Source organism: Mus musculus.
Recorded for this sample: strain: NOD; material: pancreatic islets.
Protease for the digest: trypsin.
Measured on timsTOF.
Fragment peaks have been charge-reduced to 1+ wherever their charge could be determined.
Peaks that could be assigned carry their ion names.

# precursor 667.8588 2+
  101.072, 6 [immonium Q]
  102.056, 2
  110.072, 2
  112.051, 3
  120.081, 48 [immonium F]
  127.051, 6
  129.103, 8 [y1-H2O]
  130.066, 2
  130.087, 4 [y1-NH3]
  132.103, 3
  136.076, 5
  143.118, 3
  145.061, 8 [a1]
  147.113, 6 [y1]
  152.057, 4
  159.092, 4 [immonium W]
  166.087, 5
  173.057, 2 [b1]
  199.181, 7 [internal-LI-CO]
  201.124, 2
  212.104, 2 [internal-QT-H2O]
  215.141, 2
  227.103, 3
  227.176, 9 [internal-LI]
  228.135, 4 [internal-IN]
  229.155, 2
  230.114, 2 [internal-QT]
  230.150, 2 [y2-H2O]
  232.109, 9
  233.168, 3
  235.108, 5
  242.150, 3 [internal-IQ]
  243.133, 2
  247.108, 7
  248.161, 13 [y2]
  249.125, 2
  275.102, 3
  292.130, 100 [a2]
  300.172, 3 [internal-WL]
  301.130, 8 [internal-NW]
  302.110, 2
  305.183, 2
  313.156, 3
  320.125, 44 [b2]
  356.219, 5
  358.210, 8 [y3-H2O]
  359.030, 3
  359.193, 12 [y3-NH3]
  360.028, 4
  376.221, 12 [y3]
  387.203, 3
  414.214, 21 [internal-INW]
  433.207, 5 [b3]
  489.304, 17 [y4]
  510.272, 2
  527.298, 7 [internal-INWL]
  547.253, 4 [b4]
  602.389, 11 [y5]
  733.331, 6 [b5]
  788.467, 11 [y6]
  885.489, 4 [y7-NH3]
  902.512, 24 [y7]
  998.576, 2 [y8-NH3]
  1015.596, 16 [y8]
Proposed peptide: (+57.02)-DFINWLIQTK
Certainty: 0.80
Competing matches: D(+57.02)FINWLIQTK (prob. 0.10)
Protein: Pro-glucagon (Gcg, P55095) | Neutral mass: 1333.703 Da